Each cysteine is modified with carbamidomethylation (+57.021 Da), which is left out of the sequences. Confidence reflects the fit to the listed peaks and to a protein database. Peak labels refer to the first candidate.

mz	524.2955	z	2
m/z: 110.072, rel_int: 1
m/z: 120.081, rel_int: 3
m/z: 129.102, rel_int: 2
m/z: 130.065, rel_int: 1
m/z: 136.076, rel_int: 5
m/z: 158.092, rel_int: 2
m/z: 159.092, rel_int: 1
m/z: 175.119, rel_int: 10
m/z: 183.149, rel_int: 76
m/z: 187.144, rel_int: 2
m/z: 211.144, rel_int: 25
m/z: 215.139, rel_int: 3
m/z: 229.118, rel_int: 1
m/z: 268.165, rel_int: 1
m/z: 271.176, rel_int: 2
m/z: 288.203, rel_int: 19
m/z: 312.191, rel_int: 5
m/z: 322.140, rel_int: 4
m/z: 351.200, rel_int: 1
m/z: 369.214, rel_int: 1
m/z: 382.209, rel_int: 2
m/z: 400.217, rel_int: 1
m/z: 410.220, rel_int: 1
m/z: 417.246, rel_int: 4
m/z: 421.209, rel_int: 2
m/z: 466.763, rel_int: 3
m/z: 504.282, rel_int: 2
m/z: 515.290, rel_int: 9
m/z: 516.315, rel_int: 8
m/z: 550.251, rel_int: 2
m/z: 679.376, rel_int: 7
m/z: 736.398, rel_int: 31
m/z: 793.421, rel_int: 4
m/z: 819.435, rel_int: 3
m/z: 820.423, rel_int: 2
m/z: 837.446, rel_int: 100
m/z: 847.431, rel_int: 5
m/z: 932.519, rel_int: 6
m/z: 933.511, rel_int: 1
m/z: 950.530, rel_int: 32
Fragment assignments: 175.119 = y1, 288.203 = y2, 417.246 = y3, 516.315 = y4, 679.376 = y5, 736.398 = y6, 837.446 = y7, 950.530 = y8, 211.144 = b2, 312.191 = b3, 369.214 = b4, 158.092 = y1-NH3, 271.176 = y2-NH3, 400.217 = y3-NH3, 819.435 = y7-H2O, 820.423 = y7-NH3, 410.220 = y7-H2O^2, 932.519 = y8-H2O, 933.511 = y8-NH3, 466.763 = y8-H2O^2, 351.200 = b4-H2O, 183.149 = a2, 515.290 = parent-H2O^2, 187.144 = int. LT-CO, 215.139 = int. LT, 229.118 = int. VE, 322.140 = int. TGY, 421.209 = int. TGYV, 136.076 = imm. Y
ID: PLTGYVELR 99%
PTMs: none; Molecular formula: C48H78N12O14; Monoisotopic mass: 1046.5760 Da; Precursor mass error: +0.4 ppm; Matched intensity: 94%; Cleavages seen: 8 of 8; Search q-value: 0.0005; Protein match: NADH dehydrogenase [ubiquinone] iron-sulfur protein 3, mitochondrial (Ndufs3, Q9DCT2); Protein's organism: Mus musculus; Observed mass: 1046.576 Da; Peptide ends: one end was not made by the enzyme; Order taken from the database: none

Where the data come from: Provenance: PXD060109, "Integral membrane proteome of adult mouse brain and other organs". The sample is from Mus musculus. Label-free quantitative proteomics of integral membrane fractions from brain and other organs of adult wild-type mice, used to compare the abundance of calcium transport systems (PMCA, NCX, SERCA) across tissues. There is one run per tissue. Sample details: genotype: wild type; material: heart; extract: integral membrane fraction (carbonate-extracted); time: adult. Digestion of the proteins employed trypsin.